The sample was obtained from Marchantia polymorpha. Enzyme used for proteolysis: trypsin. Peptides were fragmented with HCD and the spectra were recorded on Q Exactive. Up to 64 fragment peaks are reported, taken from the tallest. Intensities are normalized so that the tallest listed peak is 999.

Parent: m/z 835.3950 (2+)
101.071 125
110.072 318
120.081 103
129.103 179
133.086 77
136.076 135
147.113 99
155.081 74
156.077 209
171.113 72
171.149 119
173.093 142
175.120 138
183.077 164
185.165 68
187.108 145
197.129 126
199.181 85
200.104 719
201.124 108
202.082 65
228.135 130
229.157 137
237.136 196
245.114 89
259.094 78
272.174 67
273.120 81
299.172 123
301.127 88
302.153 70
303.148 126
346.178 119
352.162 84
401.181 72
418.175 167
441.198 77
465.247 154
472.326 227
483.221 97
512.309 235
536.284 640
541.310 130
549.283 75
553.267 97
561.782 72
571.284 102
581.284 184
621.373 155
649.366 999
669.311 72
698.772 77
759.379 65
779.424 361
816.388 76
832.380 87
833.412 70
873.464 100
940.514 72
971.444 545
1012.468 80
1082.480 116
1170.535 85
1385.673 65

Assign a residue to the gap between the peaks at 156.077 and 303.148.
gap=147.071; residue=phenylalanine (F); residue mass=147.068

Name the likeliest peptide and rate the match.
AQVSNAQPDDLIDFH (firm)

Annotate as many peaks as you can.
| m/z | ion |
|---|---|
| 101.071 | Q immonium |
| 110.072 | H immonium |
| 120.081 | F immonium |
| 156.077 | y1 |
| 183.077 | b2-NH3 |
| 200.104 | b2 |
| 273.120 | int(SNA) |
| 299.172 | b3 |
| 303.148 | y2 |
| 401.181 | int(SNAQ) |
| 418.175 | y3 |
| 441.198 | int(PDDL) |
| 483.221 | b5-NH3 |
| 553.267 | b6-H2O |
| 571.284 | b6 |
| 669.311 | int(PDDLID) |
| 759.379 | y6 |
| 971.444 | y8 |
| 1082.480 | y9-NH3 |
| 1170.535 | y10 |